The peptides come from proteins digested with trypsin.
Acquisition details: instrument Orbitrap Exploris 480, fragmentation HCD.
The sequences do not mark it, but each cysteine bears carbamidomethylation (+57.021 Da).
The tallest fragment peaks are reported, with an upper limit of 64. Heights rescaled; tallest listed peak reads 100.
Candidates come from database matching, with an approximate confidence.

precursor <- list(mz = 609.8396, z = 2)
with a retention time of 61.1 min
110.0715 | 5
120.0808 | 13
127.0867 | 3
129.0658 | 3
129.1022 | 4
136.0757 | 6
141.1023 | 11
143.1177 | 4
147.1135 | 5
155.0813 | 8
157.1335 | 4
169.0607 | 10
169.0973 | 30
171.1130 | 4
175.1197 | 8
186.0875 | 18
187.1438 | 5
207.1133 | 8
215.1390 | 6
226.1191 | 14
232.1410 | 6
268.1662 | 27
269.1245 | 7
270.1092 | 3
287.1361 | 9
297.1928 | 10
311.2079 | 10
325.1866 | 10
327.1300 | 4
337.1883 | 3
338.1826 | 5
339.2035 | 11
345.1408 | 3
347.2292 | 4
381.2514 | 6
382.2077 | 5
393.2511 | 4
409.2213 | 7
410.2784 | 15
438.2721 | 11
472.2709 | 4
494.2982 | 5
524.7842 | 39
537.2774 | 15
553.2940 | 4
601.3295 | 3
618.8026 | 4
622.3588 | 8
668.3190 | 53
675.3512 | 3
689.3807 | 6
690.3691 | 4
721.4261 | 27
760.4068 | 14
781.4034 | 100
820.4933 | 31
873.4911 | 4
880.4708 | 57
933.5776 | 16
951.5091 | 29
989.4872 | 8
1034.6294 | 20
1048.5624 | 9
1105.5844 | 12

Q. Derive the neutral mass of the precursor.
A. M = (m/z − 1.00728) × 2 = 1217.665 Da.

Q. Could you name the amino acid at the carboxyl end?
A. The residue is arginine (R).

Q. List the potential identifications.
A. LGPAVLMQAYR
Probability correct: 99%
Close rivals: -

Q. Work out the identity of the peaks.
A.
internal-GP-CO: 127.0867
immonium Y: 136.0757
internal-PA-CO: 141.1023
a2: 143.1177
internal-GP: 155.0813
internal-PA: 169.0973
b2: 171.1130
y1: 175.1197
internal-GPA: 226.1191
b3: 268.1662
a4: 311.2079
internal-GPAV: 325.1866
y2: 338.1826
b4: 339.2035
internal-PAVL: 381.2514
y3: 409.2213
a5: 410.2784
b5: 438.2721
y9++: 524.7842
y4: 537.2774
y10++: 553.2940
precursor-NH3++: 601.3295
y5: 668.3190
y6: 781.4034
y7: 880.4708
y8: 951.5091
y9: 1048.5624
y10: 1105.5844

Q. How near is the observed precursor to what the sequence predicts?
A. Theoretical m/z 609.8368; mass error +4.6 ppm.

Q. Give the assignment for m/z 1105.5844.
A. The peak at m/z 1105.5844 is the ion y10, which here means the last 10 residues (GPAVLMQAYR), charge 1+.